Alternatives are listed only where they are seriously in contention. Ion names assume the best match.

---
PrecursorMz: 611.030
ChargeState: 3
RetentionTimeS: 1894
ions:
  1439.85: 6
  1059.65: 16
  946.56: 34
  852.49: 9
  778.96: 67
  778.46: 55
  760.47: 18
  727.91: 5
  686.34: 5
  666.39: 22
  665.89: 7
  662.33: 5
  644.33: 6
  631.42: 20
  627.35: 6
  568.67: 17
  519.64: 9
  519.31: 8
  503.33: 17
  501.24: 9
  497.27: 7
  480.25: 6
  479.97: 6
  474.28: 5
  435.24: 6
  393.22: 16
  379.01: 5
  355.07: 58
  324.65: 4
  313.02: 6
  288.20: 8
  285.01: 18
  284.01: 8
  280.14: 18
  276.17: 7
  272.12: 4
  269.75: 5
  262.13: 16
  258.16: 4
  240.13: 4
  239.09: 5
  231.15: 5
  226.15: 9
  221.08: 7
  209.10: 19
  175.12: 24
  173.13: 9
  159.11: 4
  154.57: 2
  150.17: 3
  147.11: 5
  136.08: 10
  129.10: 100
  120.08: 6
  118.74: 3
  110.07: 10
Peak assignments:
- imm(F), 120.08
- y1, 175.12
- b2-H2O, 258.16
- internal GDV, 272.12
- b2, 276.17
- internal PKGDV, 497.27
- y4, 503.33
- y14+++, 519.31
- y14+++ isotope, 519.64
- y5, 631.42
- y12++, 665.89
- y6, 760.47
- y14++, 778.46
- y14++ isotope, 778.96
- y8, 946.56
- y9, 1059.65
Best match: KFPKGDVISVEKTVKR
Conf.: 99%
Runners-up: none found
Mods: none
Chemical formula: C83H143N23O23
Intensity explained: 39%
Protein match: Integrin-linked kinase-associated serine/threonine phosphatase 2C (ILKAP, Q9H0C8)
Organism: Homo sapiens

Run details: Species: Homo sapiens. The proteins underwent trypsin digestion. Fragmentation was carried out by HCD.